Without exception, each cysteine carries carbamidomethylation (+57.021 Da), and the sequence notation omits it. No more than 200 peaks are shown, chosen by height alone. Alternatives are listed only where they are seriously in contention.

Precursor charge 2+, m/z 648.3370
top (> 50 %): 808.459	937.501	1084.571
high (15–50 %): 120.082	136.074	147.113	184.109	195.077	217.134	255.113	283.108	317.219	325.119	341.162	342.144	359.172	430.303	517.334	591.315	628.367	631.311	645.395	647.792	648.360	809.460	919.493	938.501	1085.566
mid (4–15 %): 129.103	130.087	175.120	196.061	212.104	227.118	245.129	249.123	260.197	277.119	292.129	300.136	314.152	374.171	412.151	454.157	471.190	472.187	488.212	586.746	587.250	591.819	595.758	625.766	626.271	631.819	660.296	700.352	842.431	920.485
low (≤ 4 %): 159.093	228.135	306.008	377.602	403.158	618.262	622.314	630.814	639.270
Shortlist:
* NPFEYQSLGLK (99%)
Mods: none; Precursor error: +2.8 ppm; Intensity explained: 72%; Bonds covered: 10 of 10; Protein match: IolE protein (iolE, Q578K0); Neutral mass: 1294.659 Da
Peaks accounted for: {"120.082": "imm(F)", "129.103": "y(1)-H2O", "130.087": "y(1)-NH3", "136.074": "imm(Y)", "147.113": "y(1)", "184.109": "a(2)", "195.077": "b(2)-NH3", "212.104": "b(2)", "217.134": "internal PF-CO", "245.129": "internal PF", "249.123": "internal FE-CO", "260.197": "y(2)", "277.119": "internal FE", "292.129": "internal YQ", "317.219": "y(3)", "341.162": "b(3)-H2O", "342.144": "b(3)-NH3", "359.172": "b(3)", "374.171": "internal PFE", "430.303": "y(4)", "471.190": "b(4)-NH3", "488.212": "b(4)", "517.334": "y(5)", "591.315": "y(10)++", "591.819": "y(10)++ iso1", "628.367": "y(6)-NH3", "645.395": "y(6)", "808.459": "y(7)", "809.460": "y(7) iso1", "919.493": "y(8)-H2O", "937.501": "y(8)", "938.501": "y(8) iso1", "1084.571": "y(9)", "1085.566": "y(9) iso1"}

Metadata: The sample originates from Brucella abortus. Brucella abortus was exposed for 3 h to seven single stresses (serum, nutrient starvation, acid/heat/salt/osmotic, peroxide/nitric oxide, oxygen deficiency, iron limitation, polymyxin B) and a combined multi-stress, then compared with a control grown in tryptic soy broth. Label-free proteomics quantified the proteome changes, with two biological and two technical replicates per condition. Sample conditions: strain: 104-M; material: cells. Digestion enzyme: trypsin. The instrument used was Q Exactive.